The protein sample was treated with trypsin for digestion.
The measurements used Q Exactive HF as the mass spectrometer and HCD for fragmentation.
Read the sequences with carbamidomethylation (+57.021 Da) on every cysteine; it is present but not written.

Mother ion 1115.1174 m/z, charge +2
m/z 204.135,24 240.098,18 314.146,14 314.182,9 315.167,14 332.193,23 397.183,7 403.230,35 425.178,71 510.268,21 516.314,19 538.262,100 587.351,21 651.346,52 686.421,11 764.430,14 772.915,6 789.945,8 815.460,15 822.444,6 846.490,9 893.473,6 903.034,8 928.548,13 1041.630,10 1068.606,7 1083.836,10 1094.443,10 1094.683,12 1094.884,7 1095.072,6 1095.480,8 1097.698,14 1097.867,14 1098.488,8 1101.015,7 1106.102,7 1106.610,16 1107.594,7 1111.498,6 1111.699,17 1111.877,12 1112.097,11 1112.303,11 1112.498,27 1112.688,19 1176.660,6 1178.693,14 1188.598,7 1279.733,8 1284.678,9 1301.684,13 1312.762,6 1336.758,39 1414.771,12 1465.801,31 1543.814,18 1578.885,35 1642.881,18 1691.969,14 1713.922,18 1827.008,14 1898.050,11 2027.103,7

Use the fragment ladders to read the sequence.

The neutral mass of the precursor (m/z 1115.1174, 2+) is 2228.220 Da.

Reading from the C-terminal end, the y series starts at water plus a proton (19.018):
y2 204.135: +185.117 = maybe G + K; order not shown
y3 332.193: +128.058 = Q
y4 403.230: +71.037 = A
y5 516.314: +113.084 = L/I
y6 587.351: +71.037 = A
y7 686.421: +99.070 = V
y8 815.460: +129.039 = E
y9 928.548: +113.088 = L/I
y10 1041.630: +113.082 = L/I
y11 1178.693: +137.063 = H
y12 1279.733: +101.040 = T
y13 1336.758: +57.025 = G
y14 1465.801: +129.043 = E
y15 1578.885: +113.084 = L/I
y16 1691.969: +113.084 = L/I
Going from the last y ion to the whole peptide (MH+): 537.26 = residues left unassigned

The b series is read from the N-terminus and starts from a proton (1.007):
b(n) 240.098: +239.091 = residues left unassigned
b(n) 425.178: +185.080 = maybe A + N, or G + Q; order not shown
b(n) 538.262: +113.084 = L/I
b(n) 651.346: +113.084 = L/I
b(n) 764.430: +113.084 = L/I
b(n) 893.473: +129.043 = E
b(n) 1188.598: +295.125 = residues left unassigned
b(n) 1301.684: +113.086 = L/I
b(n) 1414.771: +113.087 = L/I
b(n) 1543.814: +129.043 = E
b(n) 1642.881: +99.067 = V
b(n) 1713.922: +71.041 = A
b(n) 1827.008: +113.086 = L/I
b(n) 1898.050: +71.042 = A
Subtract the last b ion from the whole peptide (MH+, less water): 313.17 = residues left unassigned

Combined: [gap 239.091][gap 185.080]LLLEGTHLLEVALAQ[gap 185.117]. These steps give only the mass of each gap. L stands for leucine or isoleucine, which have the same mass.

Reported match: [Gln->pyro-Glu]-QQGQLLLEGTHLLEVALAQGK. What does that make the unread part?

239.091 Da is [Gln->pyro-Glu]-QQ, whose residues add up to 239.091.
185.080 Da is GQ, whose residues add up to 185.080.
185.117 Da is GK, whose residues add up to 185.116.
Whole peptide: calculated 2228.216 Da, measured 2228.220.

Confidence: high, 99%
Identified fragments: b5 = 538.262; b4 = 425.178; b6 = 651.346; y13 = 1336.758; y15 = 1578.885; y4 = 403.230; y14 = 1465.801; y2 = 204.135; y3 = 332.193; a5 = 510.268; y6 = 587.351; y5 = 516.314; b14 = 1543.814; b15 = 1642.881; b16 = 1713.922; b2 = 240.098; precursor-NH3++ = 1106.610; y8 = 815.460; y11 = 1178.693; y16 = 1691.969; b17 = 1827.008; y3-NH3 = 315.167; int(QGQ) = 314.146; b7 = 764.430; y9 = 928.548; b12 = 1301.684; b13 = 1414.771; y7 = 686.421; b18 = 1898.050; y10 = 1041.630; y3-H2O = 314.182; y16++ = 846.490; y15++ = 789.945; y12 = 1279.733; y17++ = 903.034; b11 = 1188.598; precursor-H2O++ = 1106.102; a4 = 397.183; b8 = 893.473